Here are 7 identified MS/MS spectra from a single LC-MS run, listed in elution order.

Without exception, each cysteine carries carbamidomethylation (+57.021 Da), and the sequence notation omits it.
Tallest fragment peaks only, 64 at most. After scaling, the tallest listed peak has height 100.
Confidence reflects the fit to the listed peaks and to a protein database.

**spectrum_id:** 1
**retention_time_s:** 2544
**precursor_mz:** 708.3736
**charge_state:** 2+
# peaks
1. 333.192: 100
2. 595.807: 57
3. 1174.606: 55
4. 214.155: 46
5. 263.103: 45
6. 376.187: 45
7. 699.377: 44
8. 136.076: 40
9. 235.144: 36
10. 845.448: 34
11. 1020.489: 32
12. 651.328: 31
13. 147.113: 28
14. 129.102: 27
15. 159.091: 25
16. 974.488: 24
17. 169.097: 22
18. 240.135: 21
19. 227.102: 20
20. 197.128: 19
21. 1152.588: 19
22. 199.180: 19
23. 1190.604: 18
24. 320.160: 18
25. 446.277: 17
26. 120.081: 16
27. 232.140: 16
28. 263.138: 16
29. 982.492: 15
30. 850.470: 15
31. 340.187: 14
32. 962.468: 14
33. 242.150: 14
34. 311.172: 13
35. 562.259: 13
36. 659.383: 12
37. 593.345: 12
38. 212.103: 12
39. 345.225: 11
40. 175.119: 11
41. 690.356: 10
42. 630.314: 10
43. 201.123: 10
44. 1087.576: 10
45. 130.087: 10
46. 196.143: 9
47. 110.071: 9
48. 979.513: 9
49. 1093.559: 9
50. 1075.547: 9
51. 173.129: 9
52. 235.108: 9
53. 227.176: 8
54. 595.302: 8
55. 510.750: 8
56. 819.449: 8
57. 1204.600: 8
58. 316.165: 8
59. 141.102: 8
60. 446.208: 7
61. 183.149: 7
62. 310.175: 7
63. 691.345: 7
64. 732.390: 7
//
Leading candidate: QISLEGENSIIGR (prob. 0.90)
Monoisotopic mass: 1414.7416 Da; Explained intensity: 23%; Precursor neutral mass: 1414.733 Da
Peak labels: y1 = 175.119 | y2 = 232.140 | y3 = 345.225 | y6 = 659.383 | y8 = 845.448 | y9 = 974.488 | y10 = 1087.576 | y11 = 1174.606 | b2 = 242.150 | b3-H2O = 311.172 | a2 = 214.155 | p-H2O^2 = 699.377
Another precursor seems to contribute: IIPNESGTLITMK, charge 2, m/z 708.89; its peaks: y1 = 147.113 | b2 = 227.176 | y8 = 850.470 | y9 = 979.513 | y10 = 1093.559 | y11 = 1190.604

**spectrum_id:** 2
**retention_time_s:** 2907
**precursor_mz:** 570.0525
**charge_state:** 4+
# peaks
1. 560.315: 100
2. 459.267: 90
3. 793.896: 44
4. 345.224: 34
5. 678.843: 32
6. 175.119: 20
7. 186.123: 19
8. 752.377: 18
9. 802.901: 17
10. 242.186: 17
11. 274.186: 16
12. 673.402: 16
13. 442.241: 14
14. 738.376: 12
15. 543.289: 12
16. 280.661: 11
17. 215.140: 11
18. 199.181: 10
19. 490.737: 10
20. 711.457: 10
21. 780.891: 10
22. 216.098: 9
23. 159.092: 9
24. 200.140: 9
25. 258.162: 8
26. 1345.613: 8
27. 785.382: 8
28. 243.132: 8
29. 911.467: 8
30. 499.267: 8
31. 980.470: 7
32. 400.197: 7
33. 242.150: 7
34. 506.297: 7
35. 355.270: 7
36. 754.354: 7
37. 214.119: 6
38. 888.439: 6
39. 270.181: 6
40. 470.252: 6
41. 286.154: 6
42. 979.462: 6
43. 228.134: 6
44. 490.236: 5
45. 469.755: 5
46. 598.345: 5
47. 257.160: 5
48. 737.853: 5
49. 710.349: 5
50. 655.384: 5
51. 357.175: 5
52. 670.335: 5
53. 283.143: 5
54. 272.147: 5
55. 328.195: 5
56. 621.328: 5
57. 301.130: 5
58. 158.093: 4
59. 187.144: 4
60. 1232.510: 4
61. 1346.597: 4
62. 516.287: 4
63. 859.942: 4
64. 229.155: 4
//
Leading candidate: IKIENLEYHTDFTLTNAVR (prob. 0.99)
Monoisotopic mass: 2276.1801 Da; Explained intensity: 70%; Precursor neutral mass: 2276.181 Da
Peak labels: y1 = 175.119 | y2 = 274.186 | y3 = 345.224 | y4 = 459.267 | y5 = 560.315 | y5^2 = 280.661 | y6 = 673.402 | b2 = 242.186 | b3 = 355.270 | b10^2 = 621.328 | b11^2 = 678.843 | b12^2 = 752.377 | b13^2 = 802.901 | y1-NH3 = 158.093 | y2-NH3 = 257.160 | y3-NH3 = 328.195 | y4-NH3 = 442.241 | y5-NH3 = 543.289 | y5-NH3^2 = 272.147 | y6-H2O = 655.384 | y12-H2O^2 = 710.349 | y15-H2O^2 = 888.439 | b11-NH3^2 = 670.335 | b13-H2O^2 = 793.896 | internal-TL-CO = 187.144 | internal-NL-CO = 200.140 | internal-TL = 215.140 | internal-TN = 216.098 | internal-NL = 228.134 | internal-IE = 243.132 | internal-YH = 301.130 | internal-IEN = 357.175

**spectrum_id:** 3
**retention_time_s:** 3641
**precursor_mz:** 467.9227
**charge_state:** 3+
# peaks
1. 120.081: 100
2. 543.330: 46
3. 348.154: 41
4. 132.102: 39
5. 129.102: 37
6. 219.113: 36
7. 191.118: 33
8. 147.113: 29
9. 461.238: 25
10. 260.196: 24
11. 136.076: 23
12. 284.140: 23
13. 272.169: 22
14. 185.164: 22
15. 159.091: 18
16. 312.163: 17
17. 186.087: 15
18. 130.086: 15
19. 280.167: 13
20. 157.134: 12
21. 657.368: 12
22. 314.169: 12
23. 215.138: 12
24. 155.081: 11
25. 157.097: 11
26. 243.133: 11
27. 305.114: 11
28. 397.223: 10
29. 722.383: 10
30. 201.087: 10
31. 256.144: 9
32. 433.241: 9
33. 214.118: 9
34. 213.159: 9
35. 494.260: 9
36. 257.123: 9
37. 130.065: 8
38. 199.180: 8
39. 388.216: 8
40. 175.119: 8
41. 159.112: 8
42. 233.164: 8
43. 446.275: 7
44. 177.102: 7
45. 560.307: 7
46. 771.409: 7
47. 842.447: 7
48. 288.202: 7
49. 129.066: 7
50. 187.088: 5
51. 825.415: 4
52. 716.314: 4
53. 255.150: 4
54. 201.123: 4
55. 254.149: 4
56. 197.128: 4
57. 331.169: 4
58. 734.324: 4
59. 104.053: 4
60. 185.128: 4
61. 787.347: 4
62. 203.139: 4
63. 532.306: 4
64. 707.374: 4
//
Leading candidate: FAELVANNPWLK (prob. 0.99)
Monoisotopic mass: 1400.7452 Da; Explained intensity: 67%; Precursor neutral mass: 1400.746 Da
Peak labels: y1 = 147.113 | y2 = 260.196 | y3 = 446.275 | y4 = 543.330 | y4^2 = 272.169 | y5 = 657.368 | y6 = 771.409 | y7 = 842.447 | b2 = 219.113 | b3 = 348.154 | b4 = 461.238 | b5 = 560.307 | y1-H2O = 129.102 | y1-NH3 = 130.086 | y7-NH3 = 825.415 | a2 = 191.118 | a4 = 433.241 | internal-LV-CO = 185.164 | internal-AN = 186.087 | internal-AE = 201.087 | internal-LV = 213.159 | internal-EL-CO = 215.138 | internal-EL = 243.133 | internal-PW-CO = 256.144 | internal-PW = 284.140 | internal-AEL = 314.169 | internal-PWL = 397.223 | immonium F = 120.081 | immonium W = 159.091

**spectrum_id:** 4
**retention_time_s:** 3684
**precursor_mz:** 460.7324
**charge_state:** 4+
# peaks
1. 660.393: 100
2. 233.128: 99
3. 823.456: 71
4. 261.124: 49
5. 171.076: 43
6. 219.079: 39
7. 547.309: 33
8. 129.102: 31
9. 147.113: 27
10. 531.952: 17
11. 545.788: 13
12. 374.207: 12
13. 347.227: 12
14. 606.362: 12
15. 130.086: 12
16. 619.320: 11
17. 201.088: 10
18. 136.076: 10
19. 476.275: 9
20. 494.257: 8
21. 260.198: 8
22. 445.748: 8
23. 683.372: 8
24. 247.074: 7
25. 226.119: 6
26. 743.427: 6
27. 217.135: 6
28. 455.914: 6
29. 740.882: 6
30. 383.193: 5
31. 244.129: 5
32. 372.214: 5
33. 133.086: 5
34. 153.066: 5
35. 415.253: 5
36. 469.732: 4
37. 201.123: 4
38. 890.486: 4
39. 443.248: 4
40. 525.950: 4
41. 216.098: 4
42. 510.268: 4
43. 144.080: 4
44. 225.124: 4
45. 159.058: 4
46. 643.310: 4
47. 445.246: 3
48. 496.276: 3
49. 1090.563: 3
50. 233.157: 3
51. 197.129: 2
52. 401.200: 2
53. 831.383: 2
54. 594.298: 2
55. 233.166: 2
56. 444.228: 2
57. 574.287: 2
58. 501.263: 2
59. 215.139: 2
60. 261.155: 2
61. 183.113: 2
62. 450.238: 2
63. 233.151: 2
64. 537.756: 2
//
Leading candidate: DMLDKFAEFHAQFLK (prob. 0.99)
Monoisotopic mass: 1838.9025 Da; Explained intensity: 30%; Precursor neutral mass: 1838.900 Da
Peak labels: y1 = 147.113 | y2 = 260.198 | y5 = 606.362 | y6 = 743.427 | y6^2 = 372.214 | y7 = 890.486 | y7^2 = 445.748 | y8^2 = 510.268 | y9 = 1090.563 | y9^2 = 545.788 | y10^2 = 619.320 | y11^2 = 683.372 | y11^3 = 455.914 | y12^2 = 740.882 | y12^3 = 494.257 | y13^3 = 531.952 | b2 = 247.074 | y1-H2O = 129.102 | y1-NH3 = 130.086 | y8-H2O^2 = 501.263 | a2 = 219.079

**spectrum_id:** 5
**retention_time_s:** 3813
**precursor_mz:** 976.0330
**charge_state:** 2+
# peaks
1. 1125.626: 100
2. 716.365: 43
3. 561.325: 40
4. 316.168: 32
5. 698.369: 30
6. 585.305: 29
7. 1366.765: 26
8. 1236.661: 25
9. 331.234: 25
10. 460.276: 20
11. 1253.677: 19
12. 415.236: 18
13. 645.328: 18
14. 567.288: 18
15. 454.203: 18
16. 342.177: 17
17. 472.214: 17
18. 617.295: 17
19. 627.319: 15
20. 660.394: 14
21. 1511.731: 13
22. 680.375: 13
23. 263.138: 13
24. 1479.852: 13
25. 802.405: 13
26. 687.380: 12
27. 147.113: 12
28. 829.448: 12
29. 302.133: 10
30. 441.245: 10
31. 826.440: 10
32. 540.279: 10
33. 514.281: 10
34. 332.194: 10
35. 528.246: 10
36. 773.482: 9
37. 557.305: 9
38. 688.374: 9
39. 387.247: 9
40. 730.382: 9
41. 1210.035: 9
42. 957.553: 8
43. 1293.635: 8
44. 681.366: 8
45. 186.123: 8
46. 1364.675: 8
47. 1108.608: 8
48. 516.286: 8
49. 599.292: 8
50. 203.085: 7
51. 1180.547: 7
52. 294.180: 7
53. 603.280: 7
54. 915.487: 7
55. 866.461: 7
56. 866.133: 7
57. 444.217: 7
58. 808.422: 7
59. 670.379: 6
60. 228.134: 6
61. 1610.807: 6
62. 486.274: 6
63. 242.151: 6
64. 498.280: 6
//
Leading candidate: AGGSAGALLQPLLDNQIGQK (prob. 0.90)
Monoisotopic mass: 1950.0534 Da; Explained intensity: 41%; Precursor neutral mass: 1950.051 Da
Peak labels: y1 = 147.113 | y3 = 332.194 | y6 = 687.380 | y7 = 802.405 | y8 = 915.487 | y10 = 1125.626 | y11 = 1253.677 | y12 = 1366.765 | y13 = 1479.852 | b7 = 472.214 | b8 = 585.305 | b10 = 826.440 | y10-NH3 = 1108.608 | y11-NH3 = 1236.661 | b7-H2O = 454.203 | b8-H2O = 567.288 | b9-H2O = 680.375 | b10-H2O = 808.422 | a7 = 444.217 | a8 = 557.305 | internal-GAL = 242.151
Another precursor seems to contribute: NVQVFALDNTIEFQGEK, charge 2, m/z 976.49; its peaks: b3 = 342.177 | b4 = 441.245 | y10 = 1180.547 | y11 = 1293.635 | y12 = 1364.675 | y13 = 1511.731 | y14 = 1610.807

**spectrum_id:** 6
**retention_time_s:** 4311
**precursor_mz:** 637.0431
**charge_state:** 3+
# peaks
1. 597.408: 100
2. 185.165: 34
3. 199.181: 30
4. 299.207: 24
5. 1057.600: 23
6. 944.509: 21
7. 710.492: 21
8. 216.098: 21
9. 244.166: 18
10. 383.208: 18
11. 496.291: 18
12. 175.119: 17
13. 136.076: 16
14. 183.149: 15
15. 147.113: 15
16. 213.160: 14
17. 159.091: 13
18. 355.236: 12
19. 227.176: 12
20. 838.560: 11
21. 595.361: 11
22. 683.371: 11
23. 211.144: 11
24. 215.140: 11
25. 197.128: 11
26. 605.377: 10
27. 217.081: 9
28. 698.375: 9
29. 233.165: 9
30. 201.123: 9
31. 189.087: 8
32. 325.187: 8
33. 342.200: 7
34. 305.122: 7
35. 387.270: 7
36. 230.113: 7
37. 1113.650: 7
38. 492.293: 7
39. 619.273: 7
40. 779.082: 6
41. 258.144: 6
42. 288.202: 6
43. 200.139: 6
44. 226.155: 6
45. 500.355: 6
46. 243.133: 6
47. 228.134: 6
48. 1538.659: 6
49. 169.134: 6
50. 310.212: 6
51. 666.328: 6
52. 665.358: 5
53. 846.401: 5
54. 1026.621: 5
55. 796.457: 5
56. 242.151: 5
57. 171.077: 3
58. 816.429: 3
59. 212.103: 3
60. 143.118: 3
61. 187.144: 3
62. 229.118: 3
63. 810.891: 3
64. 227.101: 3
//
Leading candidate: IIQVNDLSSTQLPIVIR (prob. 0.99)
Monoisotopic mass: 1908.1044 Da; Explained intensity: 39%; Precursor neutral mass: 1908.107 Da
Peak labels: y1 = 175.119 | y2 = 288.202 | y3 = 387.270 | y4 = 500.355 | y5 = 597.408 | y5^2 = 299.207 | y6 = 710.492 | y7 = 838.560 | y9 = 1026.621 | y10 = 1113.650 | b2 = 227.176 | b3 = 355.236 | b6 = 683.371 | b7 = 796.457 | b6-H2O = 665.358 | a2 = 199.181 | internal-PIV = 310.212

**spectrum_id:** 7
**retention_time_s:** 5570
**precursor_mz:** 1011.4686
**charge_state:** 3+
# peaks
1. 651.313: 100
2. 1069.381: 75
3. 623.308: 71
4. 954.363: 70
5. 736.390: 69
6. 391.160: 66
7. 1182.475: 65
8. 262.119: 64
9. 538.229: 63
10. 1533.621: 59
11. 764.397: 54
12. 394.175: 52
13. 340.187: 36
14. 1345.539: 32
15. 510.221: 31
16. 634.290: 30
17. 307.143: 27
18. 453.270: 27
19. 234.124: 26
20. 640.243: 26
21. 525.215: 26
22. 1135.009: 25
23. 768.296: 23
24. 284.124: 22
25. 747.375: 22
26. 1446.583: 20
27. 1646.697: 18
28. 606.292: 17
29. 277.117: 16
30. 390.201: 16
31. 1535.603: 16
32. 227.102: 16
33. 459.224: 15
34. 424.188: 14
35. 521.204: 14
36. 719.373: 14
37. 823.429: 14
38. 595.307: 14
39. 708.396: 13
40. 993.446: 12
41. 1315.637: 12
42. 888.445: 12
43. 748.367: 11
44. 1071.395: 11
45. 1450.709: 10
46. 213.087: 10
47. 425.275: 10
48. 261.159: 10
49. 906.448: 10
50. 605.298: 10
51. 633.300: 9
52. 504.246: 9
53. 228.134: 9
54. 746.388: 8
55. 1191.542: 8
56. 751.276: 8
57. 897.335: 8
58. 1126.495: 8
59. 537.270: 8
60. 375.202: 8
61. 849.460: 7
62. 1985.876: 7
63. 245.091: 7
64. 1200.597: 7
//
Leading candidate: NFEFLIPDAPELISTYLDGEQDMSCK (prob. 0.99)
Monoisotopic mass: 3031.3831 Da; Explained intensity: 77%; Precursor neutral mass: 3031.384 Da
Peak labels: y2 = 307.143 | y3 = 394.175 | y4 = 525.215 | y5 = 640.243 | y6 = 768.296 | y7 = 897.335 | y8 = 954.363 | y9 = 1069.381 | y10 = 1182.475 | y11 = 1345.539 | y12 = 1446.583 | y13 = 1533.621 | y14 = 1646.697 | y17 = 1985.876 | y17^2 = 993.446 | y20^2 = 1135.009 | y21^2 = 1191.542 | b2 = 262.119 | b3 = 391.160 | b4 = 538.229 | b5 = 651.313 | b6 = 764.397 | y6-NH3 = 751.276 | y20-NH3^2 = 1126.495 | b2-NH3 = 245.091 | b4-NH3 = 521.204 | b5-H2O = 633.300 | b5-NH3 = 634.290 | b6-H2O = 746.388 | b6-NH3 = 747.375 | a2 = 234.124 | internal-PD = 213.087 | internal-PE = 227.102 | internal-FL = 261.159 | internal-FE = 277.117 | internal-PDA = 284.124 | internal-PEL = 340.187 | internal-EFL = 390.201 | internal-FEF = 424.188 | internal-PELI = 453.270 | internal-PDAPE = 510.221 | internal-FEFL = 537.270

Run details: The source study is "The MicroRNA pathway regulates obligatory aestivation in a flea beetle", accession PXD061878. The origin of the sample is Psylliodes chrysocephalus. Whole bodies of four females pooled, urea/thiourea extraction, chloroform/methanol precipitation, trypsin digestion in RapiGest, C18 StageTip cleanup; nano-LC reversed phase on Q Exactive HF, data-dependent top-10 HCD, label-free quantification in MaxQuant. Recorded for this sample: material: whole body, adult females (pool of 4). The proteins were cleaved with trypsin. Peptide fragmentation: HCD.